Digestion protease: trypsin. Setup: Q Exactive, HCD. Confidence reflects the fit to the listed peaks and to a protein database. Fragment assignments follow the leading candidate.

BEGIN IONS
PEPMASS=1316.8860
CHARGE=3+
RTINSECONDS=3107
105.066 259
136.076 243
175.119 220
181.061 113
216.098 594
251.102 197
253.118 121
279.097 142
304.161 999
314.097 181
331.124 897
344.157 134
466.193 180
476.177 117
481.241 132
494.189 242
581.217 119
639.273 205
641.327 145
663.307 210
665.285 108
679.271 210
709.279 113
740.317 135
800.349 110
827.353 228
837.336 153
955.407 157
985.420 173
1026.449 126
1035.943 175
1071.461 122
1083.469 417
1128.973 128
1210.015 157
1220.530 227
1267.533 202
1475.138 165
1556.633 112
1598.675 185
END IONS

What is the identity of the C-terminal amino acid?
R = arginine.

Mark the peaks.
175.119 → y1
304.161 → y2
639.273 → y5
740.317 → y6
827.353 → y7
955.407 → y8
1026.449 → y9
1083.469 → y10
1220.530 → y11
1598.675 → y14
985.420 → y18^2
1035.943 → y19^2
1071.461 → y20^2
1210.015 → y22^2
1267.533 → y23^2
1475.138 → y28^2
216.098 → b2
331.124 → b3
494.189 → b4
581.217 → b5
709.279 → b6
837.336 → b7
314.097 → b3-NH3
476.177 → b4-H2O
466.193 → a4
251.102 → internal YS
279.097 → internal DY
344.157 → internal SQQ
136.076 → imm(Y)

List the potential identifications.
  SQDYSQQYGSTAVDYNATGQADYSQHGAQSTGYDER	99%

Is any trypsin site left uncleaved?
No missed cleavages.

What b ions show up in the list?
b2, b3, b4, b5, b6 and b7.

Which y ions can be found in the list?
y1, y2, y5, y6, y7, y8, y9, y10, y11, y14, y18, y19, y20, y22, y23 and y28.

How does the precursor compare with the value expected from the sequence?
The error is -0.4 ppm relative to the theoretical m/z of 1316.8866.